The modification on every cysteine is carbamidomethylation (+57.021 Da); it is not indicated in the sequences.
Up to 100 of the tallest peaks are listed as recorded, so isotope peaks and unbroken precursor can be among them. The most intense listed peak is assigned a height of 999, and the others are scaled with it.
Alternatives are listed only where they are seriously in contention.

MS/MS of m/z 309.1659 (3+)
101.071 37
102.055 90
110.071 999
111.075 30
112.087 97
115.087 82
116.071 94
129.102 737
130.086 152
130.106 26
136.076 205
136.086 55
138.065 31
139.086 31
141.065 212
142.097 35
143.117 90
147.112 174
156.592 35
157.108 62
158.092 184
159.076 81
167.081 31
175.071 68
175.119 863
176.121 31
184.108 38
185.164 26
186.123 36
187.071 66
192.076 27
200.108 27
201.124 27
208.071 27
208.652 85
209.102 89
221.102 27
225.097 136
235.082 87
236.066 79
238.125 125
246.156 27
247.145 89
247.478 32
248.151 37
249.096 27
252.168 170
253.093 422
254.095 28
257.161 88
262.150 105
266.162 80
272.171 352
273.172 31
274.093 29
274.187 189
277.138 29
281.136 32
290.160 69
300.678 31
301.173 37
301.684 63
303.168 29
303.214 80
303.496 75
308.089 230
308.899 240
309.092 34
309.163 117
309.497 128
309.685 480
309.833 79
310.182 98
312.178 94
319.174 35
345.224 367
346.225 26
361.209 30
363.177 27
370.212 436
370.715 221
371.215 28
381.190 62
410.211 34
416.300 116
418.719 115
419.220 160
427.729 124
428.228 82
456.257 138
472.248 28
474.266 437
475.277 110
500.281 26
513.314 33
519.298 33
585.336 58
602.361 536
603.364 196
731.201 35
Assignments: y1 +R at 175.119 | y2 +V at 274.187 | y3 +A at 345.224 | y4 +E at 474.266 | y5 +K at 602.361 | y5++ at 301.684 | y6++ +H at 370.212 | y6+++ at 247.145 | y7++ +D at 427.729 | b2 +AD at 187.071 | y1-H2O at 157.108 | y1-NH3 at 158.092 | y2-NH3 at 257.161 | y4-H2O at 456.257 | y5-NH3 at 585.336 | y6-H2O++ at 361.209 | y7-H2O++ at 418.719 | a2 at 159.076 | DH-CO internal at 225.097 | DH internal at 253.093 | HK internal at 266.162 | DHK internal at 381.190 | immonium E at 102.055 | immonium H at 110.071 | immonium R-NH3 at 112.087 | immonium H isotope at 111.075 | y1 isotope at 176.121 | y6+++ isotope at 247.478 | DH internal isotope at 254.095 | y3 isotope at 346.225 | y6++ isotope at 370.715 | y6++ 2nd isotope at 371.215 | y7++ isotope at 428.228 | y5 isotope at 603.364
What it could be: {"ADHKEAVR": 0.99}
Chemical formula: C38H64N14O13
Precursor mass error: -2.0 ppm
Share of listed intensity explained: 52%
Source protein: Nucleoporin Nup43 (NUP43, Q8NFH3)
Location: 158-165
Species: Homo sapiens
Precursor neutral mass: 924.476 Da
Residues whose order the peaks leave open: none

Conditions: Sampled organism(s): Homo sapiens. Recorded for this sample: material: cell line; strain: OVCA433. The protease here was trypsin. Peptide fragmentation: HCD.